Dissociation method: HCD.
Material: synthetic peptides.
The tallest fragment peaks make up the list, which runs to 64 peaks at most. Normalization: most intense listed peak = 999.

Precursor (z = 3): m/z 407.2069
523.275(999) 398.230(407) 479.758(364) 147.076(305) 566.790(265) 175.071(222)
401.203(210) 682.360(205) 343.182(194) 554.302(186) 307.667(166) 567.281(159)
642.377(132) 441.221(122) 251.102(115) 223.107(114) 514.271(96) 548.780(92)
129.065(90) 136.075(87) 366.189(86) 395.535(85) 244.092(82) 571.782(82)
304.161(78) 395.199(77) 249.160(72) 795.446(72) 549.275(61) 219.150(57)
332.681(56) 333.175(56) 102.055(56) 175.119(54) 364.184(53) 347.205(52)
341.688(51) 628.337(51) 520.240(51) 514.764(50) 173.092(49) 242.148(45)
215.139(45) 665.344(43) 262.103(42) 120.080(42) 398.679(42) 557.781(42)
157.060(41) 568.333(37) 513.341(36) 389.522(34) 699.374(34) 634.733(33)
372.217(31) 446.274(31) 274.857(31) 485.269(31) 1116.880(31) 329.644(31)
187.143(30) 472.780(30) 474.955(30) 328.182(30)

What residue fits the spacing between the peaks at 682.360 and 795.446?
Between the peaks lies a gap of 113.086, matching leucine or isoleucine (L/I), for which the residue mass is 113.084.

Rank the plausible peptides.
SSSYIQLHER
Match confidence: confident, 99%

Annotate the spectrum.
{"immonium E": 102.055, "immonium Y": 136.075, "a2": 147.076, "b2-H2O": 157.060, "b2": 175.071, "y1": 175.119, "SY-CO internal": 223.107, "IQ internal": 242.148, "b3-H2O": 244.092, "SY internal": 251.102, "b3": 262.103, "y2": 304.161, "y5-H2O++": 332.681, "y5-NH3++": 333.175, "y5++": 341.688, "SYI internal": 364.184, "y6++": 398.230, "precursor-H2O+++": 401.203, "y3": 441.221, "y7++": 479.758, "y8-H2O++": 514.271, "y8-NH3++": 514.764, "b5-H2O": 520.240, "y8++": 523.275, "y4": 554.302, "y9-H2O++": 557.781, "y9++": 566.790, "y5": 682.360, "y6": 795.446}

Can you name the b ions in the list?
b2 and b3.